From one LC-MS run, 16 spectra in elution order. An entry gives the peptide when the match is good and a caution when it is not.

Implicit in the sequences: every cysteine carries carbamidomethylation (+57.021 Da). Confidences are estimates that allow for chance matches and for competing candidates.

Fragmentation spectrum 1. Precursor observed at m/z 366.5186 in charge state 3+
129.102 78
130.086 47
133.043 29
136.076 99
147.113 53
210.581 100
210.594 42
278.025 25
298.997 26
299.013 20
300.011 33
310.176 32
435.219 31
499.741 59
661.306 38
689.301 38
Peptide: VERSGCVYK [strong]
Calculated mass: 1096.5335 Da
Precursor error: +0.4 ppm
Fragment assignments:
129.102 78 y1-H2O
130.086 47 y1-NH3
133.043 29 C(cam) immonium
136.076 99 Y immonium
147.113 53 y1
210.581 100 unassigned
210.594 42 unassigned
278.025 25 unassigned
298.997 26 unassigned
299.013 20 unassigned
300.011 33 unassigned
310.176 32 y2
435.219 31 y7²⁺
499.741 59 y8²⁺
661.306 38 a6
689.301 38 b6

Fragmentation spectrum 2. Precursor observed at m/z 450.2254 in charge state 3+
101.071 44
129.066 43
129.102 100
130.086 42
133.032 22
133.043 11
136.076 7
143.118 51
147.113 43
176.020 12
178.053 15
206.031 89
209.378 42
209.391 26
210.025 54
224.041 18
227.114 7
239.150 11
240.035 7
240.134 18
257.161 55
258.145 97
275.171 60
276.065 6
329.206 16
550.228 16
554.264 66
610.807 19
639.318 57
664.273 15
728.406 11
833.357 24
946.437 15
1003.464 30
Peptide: AGISRSINCDQK [very strong]
Calculated mass: 1347.6565 Da
Precursor error: -1.6 ppm
Fragment assignments:
101.071 44 a2
129.066 43 b2
129.102 100 y1-H2O
130.086 42 y1-NH3
133.032 22 unassigned
133.043 11 C(cam) immonium
136.076 7 unassigned
143.118 51 unassigned
147.113 43 y1
176.020 12 unassigned
178.053 15 unassigned
206.031 89 unassigned
209.378 42 unassigned
209.391 26 unassigned
210.025 54 unassigned
224.041 18 unassigned
227.114 7 unassigned
239.150 11 unassigned
240.035 7 unassigned
240.134 18 unassigned
257.161 55 y2-H2O
258.145 97 y2-NH3
275.171 60 y2
276.065 6 internal CD
329.206 16 unassigned
550.228 16 y4
554.264 66 y9²⁺
610.807 19 y10²⁺
639.318 57 y11²⁺
664.273 15 y5
728.406 11 unassigned
833.357 24 unassigned
946.437 15 unassigned
1003.464 30 y8-NH3

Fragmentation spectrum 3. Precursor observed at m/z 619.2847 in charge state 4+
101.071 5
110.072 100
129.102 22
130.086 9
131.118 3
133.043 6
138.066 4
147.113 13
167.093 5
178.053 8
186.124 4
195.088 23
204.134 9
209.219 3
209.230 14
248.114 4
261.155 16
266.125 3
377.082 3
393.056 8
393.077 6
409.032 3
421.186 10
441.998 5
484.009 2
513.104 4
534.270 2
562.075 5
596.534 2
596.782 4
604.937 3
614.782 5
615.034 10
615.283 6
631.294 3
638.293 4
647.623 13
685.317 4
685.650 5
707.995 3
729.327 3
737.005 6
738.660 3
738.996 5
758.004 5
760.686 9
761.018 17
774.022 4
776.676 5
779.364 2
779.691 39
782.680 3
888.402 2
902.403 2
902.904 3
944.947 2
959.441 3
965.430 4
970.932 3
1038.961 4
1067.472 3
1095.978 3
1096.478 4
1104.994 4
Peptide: HGASTECNLRCRGNAQQICGGK [very strong]
Calculated mass: 2473.1121 Da
Precursor error: -1.0 ppm
Fragment assignments:
101.071 5 Q immonium
110.072 100 H immonium
129.102 22 y1-H2O
130.086 9 y1-NH3
131.118 3 unassigned
133.043 6 C(cam) immonium
138.066 4 unassigned
147.113 13 y1
167.093 5 a2
178.053 8 unassigned
186.124 4 y2-H2O
195.088 23 b2
204.134 9 y2
209.219 3 unassigned
209.230 14 unassigned
248.114 4 b3-H2O
261.155 16 y3
266.125 3 b3
377.082 3 unassigned
393.056 8 unassigned
393.077 6 unassigned
409.032 3 unassigned
421.186 10 y4
441.998 5 unassigned
484.009 2 unassigned
513.104 4 unassigned
534.270 2 y5
562.075 5 unassigned
596.534 2 unassigned
596.782 4 unassigned
604.937 3 b16³⁺
614.782 5 prec-H2O⁴⁺
615.034 10 prec-NH3⁴⁺
615.283 6 prec-NH3⁴⁺ iso1
631.294 3 y16³⁺
638.293 4 unassigned
647.623 13 b17³⁺
685.317 4 b18³⁺
685.650 5 b18³⁺ iso1
707.995 3 y18³⁺
729.327 3 unassigned
737.005 6 y19³⁺
738.660 3 b19³⁺
738.996 5 b19³⁺ iso1
758.004 5 unassigned
760.686 9 y20³⁺
761.018 17 y20³⁺ iso1
774.022 4 unassigned
776.676 5 b21³⁺
779.364 2 unassigned
779.691 39 y21³⁺
782.680 3 unassigned
888.402 2 unassigned
902.403 2 unassigned
902.904 3 unassigned
944.947 2 unassigned
959.441 3 unassigned
965.430 4 unassigned
970.932 3 b17²⁺
1038.961 4 unassigned
1067.472 3 unassigned
1095.978 3 unassigned
1096.478 4 unassigned
1104.994 4 y19²⁺

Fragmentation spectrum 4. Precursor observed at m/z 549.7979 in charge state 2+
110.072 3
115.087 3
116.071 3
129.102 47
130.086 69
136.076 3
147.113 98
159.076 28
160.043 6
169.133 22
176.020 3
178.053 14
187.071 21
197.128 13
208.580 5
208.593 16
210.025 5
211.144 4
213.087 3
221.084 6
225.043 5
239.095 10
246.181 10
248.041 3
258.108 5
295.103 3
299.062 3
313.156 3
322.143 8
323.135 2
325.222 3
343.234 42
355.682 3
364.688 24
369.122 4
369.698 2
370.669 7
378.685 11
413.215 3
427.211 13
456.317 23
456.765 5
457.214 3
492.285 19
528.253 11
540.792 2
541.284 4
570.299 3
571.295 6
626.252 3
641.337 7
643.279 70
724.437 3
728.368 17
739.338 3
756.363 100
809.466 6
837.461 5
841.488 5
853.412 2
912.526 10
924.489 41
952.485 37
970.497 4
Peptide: DAANRDLPVK [very strong]
Calculated mass: 1097.5829 Da
Precursor error: -1.5 ppm
Fragment assignments:
110.072 3 unassigned
115.087 3 unassigned
116.071 3 unassigned
129.102 47 y1-H2O
130.086 69 y1-NH3
136.076 3 unassigned
147.113 98 y1
159.076 28 a2
160.043 6 unassigned
169.133 22 internal PV-CO
176.020 3 unassigned
178.053 14 unassigned
187.071 21 b2
197.128 13 internal PV
208.580 5 unassigned
208.593 16 unassigned
210.025 5 unassigned
211.144 4 internal LP
213.087 3 unassigned
221.084 6 unassigned
225.043 5 unassigned
239.095 10 unassigned
246.181 10 y2
248.041 3 unassigned
258.108 5 b3
295.103 3 unassigned
299.062 3 unassigned
313.156 3 unassigned
322.143 8 b6²⁺
323.135 2 unassigned
325.222 3 y3-H2O
343.234 42 y3
355.682 3 unassigned
364.688 24 unassigned
369.122 4 unassigned
369.698 2 unassigned
370.669 7 unassigned
378.685 11 b7²⁺
413.215 3 unassigned
427.211 13 b8²⁺
456.317 23 y4
456.765 5 y8²⁺
457.214 3 internal ANRD
492.285 19 y9²⁺
528.253 11 b5
540.792 2 prec-H2O²⁺
541.284 4 prec-NH3²⁺
570.299 3 unassigned
571.295 6 unassigned
626.252 3 b6-NH3
641.337 7 unassigned
643.279 70 b6
724.437 3 unassigned
728.368 17 a7
739.338 3 b7-NH3
756.363 100 b7
809.466 6 unassigned
837.461 5 unassigned
841.488 5 y7
853.412 2 b8
912.526 10 y8
924.489 41 a9
952.485 37 b9
970.497 4 unassigned

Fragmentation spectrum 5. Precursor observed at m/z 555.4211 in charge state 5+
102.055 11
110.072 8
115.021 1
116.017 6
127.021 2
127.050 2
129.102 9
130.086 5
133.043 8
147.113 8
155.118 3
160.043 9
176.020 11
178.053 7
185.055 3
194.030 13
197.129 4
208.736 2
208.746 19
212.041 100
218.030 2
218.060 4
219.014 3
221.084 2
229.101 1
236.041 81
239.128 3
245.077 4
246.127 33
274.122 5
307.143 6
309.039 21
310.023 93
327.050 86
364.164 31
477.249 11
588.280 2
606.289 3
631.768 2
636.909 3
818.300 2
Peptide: CIPRVNHCDGHDDCGDGSDEIGCK [strong]
Calculated mass: 2772.0745 Da
Precursor error: -1.9 ppm
Fragment assignments:
102.055 11 E immonium
110.072 8 H immonium
115.021 1 unassigned
116.017 6 unassigned
127.021 2 unassigned
127.050 2 unassigned
129.102 9 y1-H2O
130.086 5 y1-NH3
133.043 8 a1
147.113 8 y1
155.118 3 unassigned
160.043 9 unassigned
176.020 11 unassigned
178.053 7 unassigned
185.055 3 unassigned
194.030 13 unassigned
197.129 4 unassigned
208.736 2 unassigned
208.746 19 unassigned
212.041 100 unassigned
218.030 2 unassigned
218.060 4 unassigned
219.014 3 unassigned
221.084 2 unassigned
229.101 1 unassigned
236.041 81 unassigned
239.128 3 y4²⁺
245.077 4 unassigned
246.127 33 a2
274.122 5 b2
307.143 6 y2
309.039 21 unassigned
310.023 93 unassigned
327.050 86 unassigned
364.164 31 y3
477.249 11 y4
588.280 2 y5-H2O
606.289 3 y5
631.768 2 unassigned
636.909 3 b16³⁺
818.300 2 unassigned

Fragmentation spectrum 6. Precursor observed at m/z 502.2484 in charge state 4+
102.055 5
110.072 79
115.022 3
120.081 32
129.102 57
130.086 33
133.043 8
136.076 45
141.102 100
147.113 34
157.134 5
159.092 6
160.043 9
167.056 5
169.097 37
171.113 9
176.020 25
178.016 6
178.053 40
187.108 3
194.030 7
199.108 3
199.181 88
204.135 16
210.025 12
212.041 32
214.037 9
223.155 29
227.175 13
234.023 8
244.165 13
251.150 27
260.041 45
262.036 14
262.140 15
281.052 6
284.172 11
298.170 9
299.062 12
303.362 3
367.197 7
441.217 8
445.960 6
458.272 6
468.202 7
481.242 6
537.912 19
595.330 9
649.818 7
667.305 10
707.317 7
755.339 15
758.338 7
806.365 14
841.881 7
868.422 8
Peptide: IIPAPTCHGTYKGENYGK [very strong]
Calculated mass: 2004.9727 Da
Precursor error: -4.1 ppm
Fragment assignments:
102.055 5 E immonium
110.072 79 H immonium
115.022 3 unassigned
120.081 32 unassigned
129.102 57 y1-H2O
130.086 33 y1-NH3
133.043 8 C(cam) immonium
136.076 45 Y immonium
141.102 100 unassigned
147.113 34 y1
157.134 5 unassigned
159.092 6 unassigned
160.043 9 unassigned
167.056 5 unassigned
169.097 37 unassigned
171.113 9 unassigned
176.020 25 unassigned
178.016 6 unassigned
178.053 40 unassigned
187.108 3 y2-NH3
194.030 7 unassigned
199.108 3 unassigned
199.181 88 a2
204.135 16 y2
210.025 12 unassigned
212.041 32 unassigned
214.037 9 unassigned
223.155 29 unassigned
227.175 13 b2
234.023 8 unassigned
244.165 13 unassigned
251.150 27 unassigned
260.041 45 unassigned
262.036 14 unassigned
262.140 15 unassigned
281.052 6 unassigned
284.172 11 unassigned
298.170 9 unassigned
299.062 12 unassigned
303.362 3 unassigned
367.197 7 y3
441.217 8 unassigned
445.960 6 unassigned
458.272 6 unassigned
468.202 7 unassigned
481.242 6 y4
537.912 19 y14³⁺
595.330 9 unassigned
649.818 7 unassigned
667.305 10 y6
707.317 7 y12²⁺
755.339 15 unassigned
758.338 7 unassigned
806.365 14 y14²⁺
841.881 7 y15²⁺
868.422 8 unassigned

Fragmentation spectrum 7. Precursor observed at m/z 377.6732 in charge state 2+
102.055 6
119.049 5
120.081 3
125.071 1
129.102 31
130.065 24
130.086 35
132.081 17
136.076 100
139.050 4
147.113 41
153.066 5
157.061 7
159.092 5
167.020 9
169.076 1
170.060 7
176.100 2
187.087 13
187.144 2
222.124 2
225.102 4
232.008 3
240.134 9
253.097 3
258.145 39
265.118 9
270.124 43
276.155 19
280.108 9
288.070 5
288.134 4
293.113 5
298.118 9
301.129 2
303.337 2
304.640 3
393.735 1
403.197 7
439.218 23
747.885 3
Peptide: no reliable match

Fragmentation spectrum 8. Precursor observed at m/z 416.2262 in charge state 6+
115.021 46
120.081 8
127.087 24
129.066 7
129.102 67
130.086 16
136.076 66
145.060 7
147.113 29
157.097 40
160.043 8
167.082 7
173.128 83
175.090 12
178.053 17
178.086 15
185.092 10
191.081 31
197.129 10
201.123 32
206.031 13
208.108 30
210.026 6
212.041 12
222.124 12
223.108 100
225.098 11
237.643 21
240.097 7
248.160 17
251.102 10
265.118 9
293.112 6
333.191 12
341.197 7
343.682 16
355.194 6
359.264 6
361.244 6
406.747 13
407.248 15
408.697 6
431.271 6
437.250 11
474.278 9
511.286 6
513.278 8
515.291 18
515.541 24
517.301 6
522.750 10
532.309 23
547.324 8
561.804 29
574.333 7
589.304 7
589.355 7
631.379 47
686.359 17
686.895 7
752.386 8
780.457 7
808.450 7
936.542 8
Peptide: SYSPPVRVPCVKPPNKPDGRGGK [strong]
Calculated mass: 2491.3118 Da
Precursor error: +0.7 ppm
Fragment assignments:
115.021 46 unassigned
120.081 8 unassigned
127.087 24 unassigned
129.066 7 unassigned
129.102 67 y1-H2O
130.086 16 y1-NH3
136.076 66 Y immonium
145.060 7 unassigned
147.113 29 y1
157.097 40 unassigned
160.043 8 unassigned
167.082 7 unassigned
173.128 83 unassigned
175.090 12 unassigned
178.053 17 unassigned
178.086 15 unassigned
185.092 10 unassigned
191.081 31 unassigned
197.129 10 unassigned
201.123 32 unassigned
206.031 13 unassigned
208.108 30 unassigned
210.026 6 unassigned
212.041 12 unassigned
222.124 12 unassigned
223.108 100 a2
225.098 11 unassigned
237.643 21 y5²⁺
240.097 7 unassigned
248.160 17 unassigned
251.102 10 b2
265.118 9 unassigned
293.112 6 unassigned
333.191 12 unassigned
341.197 7 unassigned
343.682 16 y7²⁺
355.194 6 unassigned
359.264 6 unassigned
361.244 6 unassigned
406.747 13 unassigned
407.248 15 unassigned
408.697 6 unassigned
431.271 6 unassigned
437.250 11 internal KPPN
474.278 9 y5
511.286 6 unassigned
513.278 8 y10²⁺
515.291 18 unassigned
515.541 24 unassigned
517.301 6 unassigned
522.750 10 unassigned
532.309 23 unassigned
547.324 8 unassigned
561.804 29 y11²⁺
574.333 7 unassigned
589.304 7 y6
589.355 7 unassigned
631.379 47 unassigned
686.359 17 y7
686.895 7 unassigned
752.386 8 unassigned
780.457 7 unassigned
808.450 7 unassigned
936.542 8 unassigned

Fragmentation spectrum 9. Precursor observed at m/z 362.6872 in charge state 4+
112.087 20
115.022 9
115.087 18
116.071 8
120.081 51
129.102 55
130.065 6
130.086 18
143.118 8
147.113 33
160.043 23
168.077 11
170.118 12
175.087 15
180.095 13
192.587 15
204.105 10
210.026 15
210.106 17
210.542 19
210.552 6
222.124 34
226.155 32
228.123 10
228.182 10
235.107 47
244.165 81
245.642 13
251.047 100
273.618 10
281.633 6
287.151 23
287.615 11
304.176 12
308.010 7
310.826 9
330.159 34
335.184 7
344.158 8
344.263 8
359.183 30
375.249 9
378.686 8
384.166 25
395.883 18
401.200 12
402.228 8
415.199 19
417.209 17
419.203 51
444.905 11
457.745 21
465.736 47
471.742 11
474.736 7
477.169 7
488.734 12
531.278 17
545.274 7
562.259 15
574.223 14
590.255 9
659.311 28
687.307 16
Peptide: DFRVPCRCIPK [strong]
Calculated mass: 1446.7224 Da
Precursor error: -1.9 ppm
Fragment assignments:
112.087 20 R-NH3 immonium
115.022 9 unassigned
115.087 18 unassigned
116.071 8 unassigned
120.081 51 F immonium
129.102 55 y1-H2O
130.065 6 unassigned
130.086 18 y1-NH3
143.118 8 unassigned
147.113 33 y1
160.043 23 unassigned
168.077 11 unassigned
170.118 12 unassigned
175.087 15 unassigned
180.095 13 unassigned
192.587 15 unassigned
204.105 10 unassigned
210.026 15 unassigned
210.106 17 b3²⁺
210.542 19 unassigned
210.552 6 unassigned
222.124 34 unassigned
226.155 32 y2-H2O
228.123 10 unassigned
228.182 10 unassigned
235.107 47 a2
244.165 81 y2
245.642 13 unassigned
251.047 100 unassigned
273.618 10 unassigned
281.633 6 unassigned
287.151 23 unassigned
287.615 11 unassigned
304.176 12 unassigned
308.010 7 unassigned
310.826 9 y7³⁺
330.159 34 unassigned
335.184 7 unassigned
344.158 8 unassigned
344.263 8 unassigned
359.183 30 unassigned
375.249 9 unassigned
378.686 8 unassigned
384.166 25 unassigned
395.883 18 y9³⁺
401.200 12 unassigned
402.228 8 unassigned
415.199 19 unassigned
417.209 17 y6²⁺
419.203 51 b3
444.905 11 y10³⁺
457.745 21 unassigned
465.736 47 y7²⁺
471.742 11 unassigned
474.736 7 unassigned
477.169 7 internal CRC
488.734 12 unassigned
531.278 17 unassigned
545.274 7 unassigned
562.259 15 unassigned
574.223 14 internal PCRC
590.255 9 internal CRCI
659.311 28 unassigned
687.307 16 internal PCRCI

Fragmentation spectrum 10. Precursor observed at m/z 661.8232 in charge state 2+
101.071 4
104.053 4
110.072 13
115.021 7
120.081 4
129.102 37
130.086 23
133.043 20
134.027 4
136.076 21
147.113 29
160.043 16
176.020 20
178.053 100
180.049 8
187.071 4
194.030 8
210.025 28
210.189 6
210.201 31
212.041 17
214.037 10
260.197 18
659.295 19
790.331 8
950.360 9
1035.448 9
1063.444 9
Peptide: RCVQDMCILK [strong]
Calculated mass: 1321.6305 Da
Precursor error: +1.0 ppm
Fragment assignments:
101.071 4 Q immonium
104.053 4 M immonium
110.072 13 unassigned
115.021 7 unassigned
120.081 4 unassigned
129.102 37 y1-H2O
130.086 23 y1-NH3
133.043 20 C(cam) immonium
134.027 4 unassigned
136.076 21 unassigned
147.113 29 y1
160.043 16 unassigned
176.020 20 unassigned
178.053 100 unassigned
180.049 8 unassigned
187.071 4 unassigned
194.030 8 unassigned
210.025 28 unassigned
210.189 6 unassigned
210.201 31 unassigned
212.041 17 unassigned
214.037 10 unassigned
260.197 18 y2
659.295 19 b5
790.331 8 b6
950.360 9 b7
1035.448 9 a8
1063.444 9 b8

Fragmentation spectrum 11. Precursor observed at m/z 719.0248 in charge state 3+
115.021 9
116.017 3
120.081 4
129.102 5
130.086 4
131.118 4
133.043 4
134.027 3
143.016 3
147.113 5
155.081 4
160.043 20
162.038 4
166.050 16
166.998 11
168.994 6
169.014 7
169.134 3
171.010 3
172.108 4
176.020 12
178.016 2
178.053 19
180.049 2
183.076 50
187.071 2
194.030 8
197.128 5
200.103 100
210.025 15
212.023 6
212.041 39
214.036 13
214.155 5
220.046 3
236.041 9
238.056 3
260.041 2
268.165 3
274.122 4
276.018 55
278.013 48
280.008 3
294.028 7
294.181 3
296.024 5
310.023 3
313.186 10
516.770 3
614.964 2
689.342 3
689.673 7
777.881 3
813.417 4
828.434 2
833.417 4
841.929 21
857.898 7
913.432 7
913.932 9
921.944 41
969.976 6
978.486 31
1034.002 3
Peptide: AQICGGAWRNNVYRTNFK [strong]
Calculated mass: 2154.0541 Da
Precursor error: -0.7 ppm
Fragment assignments:
115.021 9 unassigned
116.017 3 unassigned
120.081 4 F immonium
129.102 5 y1-H2O
130.086 4 y1-NH3
131.118 4 unassigned
133.043 4 C(cam) immonium
134.027 3 unassigned
143.016 3 unassigned
147.113 5 y1
155.081 4 unassigned
160.043 20 unassigned
162.038 4 unassigned
166.050 16 unassigned
166.998 11 unassigned
168.994 6 unassigned
169.014 7 unassigned
169.134 3 unassigned
171.010 3 unassigned
172.108 4 a2
176.020 12 unassigned
178.016 2 unassigned
178.053 19 unassigned
180.049 2 unassigned
183.076 50 b2-NH3
187.071 2 unassigned
194.030 8 unassigned
197.128 5 unassigned
200.103 100 b2
210.025 15 unassigned
212.023 6 unassigned
212.041 39 unassigned
214.036 13 unassigned
214.155 5 unassigned
220.046 3 unassigned
236.041 9 unassigned
238.056 3 unassigned
260.041 2 unassigned
268.165 3 unassigned
274.122 4 internal IC
276.018 55 unassigned
278.013 48 unassigned
280.008 3 unassigned
294.028 7 unassigned
294.181 3 y2
296.024 5 unassigned
310.023 3 unassigned
313.186 10 b3
516.770 3 unassigned
614.964 2 y15³⁺
689.342 3 unassigned
689.673 7 unassigned
777.881 3 unassigned
813.417 4 y13²⁺
828.434 2 y6
833.417 4 y14-NH3²⁺
841.929 21 y14²⁺
857.898 7 unassigned
913.432 7 y15-NH3²⁺
913.932 9 y15-NH3²⁺ iso1
921.944 41 y15²⁺
969.976 6 y16-NH3²⁺
978.486 31 y16²⁺
1034.002 3 y17-NH3²⁺

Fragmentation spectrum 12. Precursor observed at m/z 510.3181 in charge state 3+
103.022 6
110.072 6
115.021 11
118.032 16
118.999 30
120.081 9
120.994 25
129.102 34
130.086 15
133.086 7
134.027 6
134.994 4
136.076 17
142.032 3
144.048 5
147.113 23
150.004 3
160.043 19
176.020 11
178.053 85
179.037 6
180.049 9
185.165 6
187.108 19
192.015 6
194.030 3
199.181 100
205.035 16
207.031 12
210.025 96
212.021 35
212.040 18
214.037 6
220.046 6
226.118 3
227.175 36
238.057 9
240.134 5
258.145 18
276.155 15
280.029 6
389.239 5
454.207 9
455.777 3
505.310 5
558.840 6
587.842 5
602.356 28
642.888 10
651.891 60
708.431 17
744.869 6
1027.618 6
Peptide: LLVSGLVRSSKIEK [very strong]
Calculated mass: 1527.9348 Da
Precursor error: -1.5 ppm
Fragment assignments:
103.022 6 unassigned
110.072 6 unassigned
115.021 11 unassigned
118.032 16 unassigned
118.999 30 unassigned
120.081 9 unassigned
120.994 25 unassigned
129.102 34 y1-H2O
130.086 15 y1-NH3
133.086 7 unassigned
134.027 6 unassigned
134.994 4 unassigned
136.076 17 unassigned
142.032 3 unassigned
144.048 5 unassigned
147.113 23 y1
150.004 3 unassigned
160.043 19 unassigned
176.020 11 unassigned
178.053 85 unassigned
179.037 6 unassigned
180.049 9 unassigned
185.165 6 unassigned
187.108 19 unassigned
192.015 6 unassigned
194.030 3 unassigned
199.181 100 a2
205.035 16 unassigned
207.031 12 unassigned
210.025 96 unassigned
212.021 35 unassigned
212.040 18 unassigned
214.037 6 unassigned
220.046 6 unassigned
226.118 3 unassigned
227.175 36 b2
238.057 9 unassigned
240.134 5 unassigned
258.145 18 y2-H2O
276.155 15 y2
280.029 6 unassigned
389.239 5 y3
454.207 9 unassigned
455.777 3 unassigned
505.310 5 unassigned
558.840 6 y10²⁺
587.842 5 unassigned
602.356 28 y11²⁺
642.888 10 y12-H2O²⁺
651.891 60 y12²⁺
708.431 17 y13²⁺
744.869 6 unassigned
1027.618 6 unassigned

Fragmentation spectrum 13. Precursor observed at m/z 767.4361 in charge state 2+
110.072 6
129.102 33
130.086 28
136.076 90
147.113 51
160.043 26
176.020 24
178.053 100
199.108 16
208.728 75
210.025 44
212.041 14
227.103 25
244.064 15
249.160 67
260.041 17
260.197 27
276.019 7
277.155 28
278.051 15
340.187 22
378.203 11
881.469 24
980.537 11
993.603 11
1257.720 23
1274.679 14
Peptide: YLTYISRTYILK [strong]
Calculated mass: 1532.8603 Da
Precursor error: -1.7 ppm
Fragment assignments:
110.072 6 unassigned
129.102 33 y1-H2O
130.086 28 y1-NH3
136.076 90 Y immonium
147.113 51 y1
160.043 26 unassigned
176.020 24 unassigned
178.053 100 unassigned
199.108 16 unassigned
208.728 75 unassigned
210.025 44 unassigned
212.041 14 unassigned
227.103 25 unassigned
244.064 15 unassigned
249.160 67 a2
260.041 17 unassigned
260.197 27 y2
276.019 7 unassigned
277.155 28 b2
278.051 15 unassigned
340.187 22 unassigned
378.203 11 b3
881.469 24 unassigned
980.537 11 unassigned
993.603 11 y8
1257.720 23 y10
1274.679 14 b10

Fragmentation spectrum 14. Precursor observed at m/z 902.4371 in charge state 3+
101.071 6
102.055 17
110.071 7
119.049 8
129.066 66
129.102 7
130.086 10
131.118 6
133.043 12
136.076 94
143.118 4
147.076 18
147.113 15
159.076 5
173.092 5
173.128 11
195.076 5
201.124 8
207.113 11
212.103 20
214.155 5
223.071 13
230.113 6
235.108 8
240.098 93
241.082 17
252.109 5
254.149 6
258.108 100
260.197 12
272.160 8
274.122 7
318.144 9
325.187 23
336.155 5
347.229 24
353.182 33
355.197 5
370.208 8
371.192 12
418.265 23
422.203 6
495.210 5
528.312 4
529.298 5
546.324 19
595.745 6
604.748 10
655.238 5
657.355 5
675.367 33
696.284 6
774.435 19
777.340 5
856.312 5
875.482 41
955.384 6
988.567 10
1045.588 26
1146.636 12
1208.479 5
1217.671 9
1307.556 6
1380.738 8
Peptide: EQICGGGWHNSVYATGLTVEQASLK [very strong]
Calculated mass: 2704.2915 Da
Precursor error: -0.8 ppm
Fragment assignments:
101.071 6 Q immonium
102.055 17 a1
110.071 7 H immonium
119.049 8 unassigned
129.066 66 unassigned
129.102 7 y1-H2O
130.086 10 y1-NH3
131.118 6 unassigned
133.043 12 C(cam) immonium
136.076 94 Y immonium
143.118 4 unassigned
147.076 18 unassigned
147.113 15 y1
159.076 5 internal TG
173.092 5 internal AT
173.128 11 unassigned
195.076 5 unassigned
201.124 8 y4-NH3²⁺
207.113 11 internal YA-CO
212.103 20 unassigned
214.155 5 unassigned
223.071 13 unassigned
230.113 6 a2
235.108 8 internal YA
240.098 93 b2-H2O
241.082 17 b2-NH3
252.109 5 internal HN
254.149 6 internal TGL-H2O
258.108 100 b2
260.197 12 y2
272.160 8 internal TGL
274.122 7 internal IC
318.144 9 internal YAT-H2O
325.187 23 unassigned
336.155 5 internal YAT
347.229 24 y3
353.182 33 b3-H2O
355.197 5 unassigned
370.208 8 unassigned
371.192 12 b3
418.265 23 y4
422.203 6 unassigned
495.210 5 internal GWHN
528.312 4 y5-H2O
529.298 5 y5-NH3
546.324 19 y5
595.745 6 unassigned
604.748 10 b11-H2O²⁺
655.238 5 unassigned
657.355 5 y6-H2O
675.367 33 y6
696.284 6 unassigned
774.435 19 y7
777.340 5 unassigned
856.312 5 unassigned
875.482 41 y8
955.384 6 unassigned
988.567 10 y9
1045.588 26 y10
1146.636 12 y11
1208.479 5 b11-H2O
1217.671 9 y12
1307.556 6 b12-H2O
1380.738 8 y13

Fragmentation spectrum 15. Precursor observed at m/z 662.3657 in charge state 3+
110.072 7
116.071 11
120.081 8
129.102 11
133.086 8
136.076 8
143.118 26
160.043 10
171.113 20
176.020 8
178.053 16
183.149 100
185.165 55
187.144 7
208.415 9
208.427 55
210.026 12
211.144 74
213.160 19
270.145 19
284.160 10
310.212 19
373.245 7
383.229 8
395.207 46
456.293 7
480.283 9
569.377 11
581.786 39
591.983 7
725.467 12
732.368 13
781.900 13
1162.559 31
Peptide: IVPLVSTIPDDTHFRFK [strong]
Calculated mass: 1984.0782 Da
Precursor error: -1.5 ppm
Fragment assignments:
110.072 7 H immonium
116.071 11 unassigned
120.081 8 F immonium
129.102 11 y1-H2O
133.086 8 unassigned
136.076 8 unassigned
143.118 26 unassigned
160.043 10 unassigned
171.113 20 unassigned
176.020 8 unassigned
178.053 16 unassigned
183.149 100 unassigned
185.165 55 a2
187.144 7 unassigned
208.415 9 unassigned
208.427 55 unassigned
210.026 12 unassigned
211.144 74 unassigned
213.160 19 b2
270.145 19 unassigned
284.160 10 unassigned
310.212 19 b3
373.245 7 unassigned
383.229 8 unassigned
395.207 46 unassigned
456.293 7 unassigned
480.283 9 unassigned
569.377 11 unassigned
581.786 39 y9²⁺
591.983 7 unassigned
725.467 12 unassigned
732.368 13 y12²⁺
781.900 13 y13²⁺
1162.559 31 y9

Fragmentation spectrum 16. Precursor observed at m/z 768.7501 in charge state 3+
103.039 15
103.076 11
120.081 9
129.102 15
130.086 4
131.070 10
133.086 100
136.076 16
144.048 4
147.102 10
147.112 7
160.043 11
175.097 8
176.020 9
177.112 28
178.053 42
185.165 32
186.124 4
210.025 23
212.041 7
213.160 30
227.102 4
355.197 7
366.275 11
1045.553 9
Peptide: none found

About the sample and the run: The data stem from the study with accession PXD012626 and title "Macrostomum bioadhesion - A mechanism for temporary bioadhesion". In terms of species, the sample is from Macrostomum lignano. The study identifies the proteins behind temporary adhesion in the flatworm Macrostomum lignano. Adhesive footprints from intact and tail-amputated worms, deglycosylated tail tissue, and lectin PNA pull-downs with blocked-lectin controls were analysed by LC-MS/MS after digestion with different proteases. Experimental condition: strain: DV1; material: adhesive footprints. The peptides come from proteins digested with trypsin. Run on Q Exactive, fragmented with HCD.